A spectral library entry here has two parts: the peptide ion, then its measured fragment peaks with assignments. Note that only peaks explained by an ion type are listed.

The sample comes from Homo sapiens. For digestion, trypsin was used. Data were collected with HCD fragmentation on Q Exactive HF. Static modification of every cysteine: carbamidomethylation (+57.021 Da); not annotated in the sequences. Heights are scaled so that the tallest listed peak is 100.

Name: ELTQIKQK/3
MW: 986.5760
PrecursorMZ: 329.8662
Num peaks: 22
101.071 10 Imm-Q
102.055 36 a1
129.102 98 y1-H2O
130.086 62 y1-NH3
147.113 100 y1
215.139 10 a2
225.123 19 b2-H2O
257.161 18 y2-H2O
258.143 23 y2-NH3
258.678 14 y4 2+
275.171 23 y2
314.196 52 y5-NH3 2+
322.708 9 y5 2+
326.171 10 b3-H2O
364.226 20 y6-H2O 2+
370.246 9 int QIK
373.232 88 y6 2+
403.266 28 y3
420.771 5 y7-H2O 2+
429.776 5 y7 2+
516.350 49 y4
644.413 5 y5
Estimated confidence: near certain